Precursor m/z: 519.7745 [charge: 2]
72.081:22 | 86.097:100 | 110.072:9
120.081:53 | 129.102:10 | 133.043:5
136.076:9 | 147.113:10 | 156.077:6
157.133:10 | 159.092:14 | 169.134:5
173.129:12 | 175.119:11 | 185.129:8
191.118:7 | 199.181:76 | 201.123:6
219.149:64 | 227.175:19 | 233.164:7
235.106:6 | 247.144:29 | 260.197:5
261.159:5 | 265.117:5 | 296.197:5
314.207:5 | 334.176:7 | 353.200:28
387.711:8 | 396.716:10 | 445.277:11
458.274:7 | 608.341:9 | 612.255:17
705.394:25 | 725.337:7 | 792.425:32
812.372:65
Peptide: LISIC[Carbamidomethyl]NYR (almost certain)
Mods: carbamidomethylation on C5 | Monoisotopic mass: 1037.5328 Da | Mass error: +1.6 ppm | Intensity explained: 45%
What each peak is: 175.12 y1+ +R | 612.26 y4+ +C[Carbamidomethyl]NY | 725.34 y5+ +I | 812.37 y6+ +S | 227.18 b2+ +LI | 314.21 b3+ +S | 296.20 b3-H2O+ | 199.18 a2+ | 173.13 int IS-CO | 201.12 int IS | 86.10 imm(L/I) | 133.04 imm(C(cam)) | 136.08 imm(Y)
Apparently also in the isolation window: VFSPYGQLK, charge 2, m/z 519.78; its peaks: 147.11 y1+ | 247.14 b2+ | 260.20 y2+ | 334.18 b3+ | 445.28 y4+ | 608.34 y5+ | 705.39 y6+ | 792.43 y7+

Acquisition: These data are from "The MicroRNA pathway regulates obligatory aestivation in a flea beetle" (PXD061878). Organism: Psylliodes chrysocephalus. The sample: material: whole body, adult females (pool of 4). Enzyme used for proteolysis: trypsin. Data were collected with HCD fragmentation on Q Exactive.